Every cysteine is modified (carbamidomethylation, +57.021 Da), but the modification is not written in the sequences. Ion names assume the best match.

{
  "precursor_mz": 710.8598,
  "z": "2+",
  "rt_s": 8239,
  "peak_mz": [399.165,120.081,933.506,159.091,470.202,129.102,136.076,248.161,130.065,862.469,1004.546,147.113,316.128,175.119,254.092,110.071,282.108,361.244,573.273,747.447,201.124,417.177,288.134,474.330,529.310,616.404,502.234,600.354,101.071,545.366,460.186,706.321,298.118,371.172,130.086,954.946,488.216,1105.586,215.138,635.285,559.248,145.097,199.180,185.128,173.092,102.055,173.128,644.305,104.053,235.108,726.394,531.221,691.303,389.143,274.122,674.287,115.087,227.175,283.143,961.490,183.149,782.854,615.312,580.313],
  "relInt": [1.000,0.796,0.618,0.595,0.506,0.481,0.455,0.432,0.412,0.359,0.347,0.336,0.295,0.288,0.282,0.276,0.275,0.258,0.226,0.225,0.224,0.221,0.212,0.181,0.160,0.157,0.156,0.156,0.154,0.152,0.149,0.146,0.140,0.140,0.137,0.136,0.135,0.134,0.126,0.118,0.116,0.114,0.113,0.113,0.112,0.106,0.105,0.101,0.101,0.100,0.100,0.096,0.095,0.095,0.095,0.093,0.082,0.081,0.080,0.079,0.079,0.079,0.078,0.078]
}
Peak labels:
147.113 y1
248.161 y2
361.244 y3
474.330 y4
545.366 y5
616.404 y6
747.447 y7
862.469 y8
933.506 y9
1004.546 y10
1105.586 y11
316.128 b2
417.177 b3
488.216 b4
559.248 b5
674.287 b6
129.102 y1-H2O
130.086 y1-NH3
298.118 b2-H2O
399.165 b3-H2O
470.202 b4-H2O
102.055 a1
288.134 a2
145.097 int. TA-CO
173.092 int. TA
185.128 int. AL
199.180 int. LI-CO
215.138 int. IT
227.175 int. LI
274.122 int. MAA
104.053 Imm-M
159.091 Imm-W
Top hit: (+27.99)-TWTAADMAALITK, fairly high
Elemental formula: C63H101N15O20S
Theoretical neutral mass: 1419.7068 Da
Precursor mass error: -1.2 ppm
Matched intensity: 58%
Bond coverage: 11 of 12
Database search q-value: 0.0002
Neutral mass: 1419.705 Da
Residues the ladder does not order: T1-W2

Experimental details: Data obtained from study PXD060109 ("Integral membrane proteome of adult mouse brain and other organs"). The material is from Mus musculus. Recorded for this sample: genotype: wild type; material: spleen; extract: integral membrane fraction (carbonate-extracted); time: adult. Digestion: trypsin.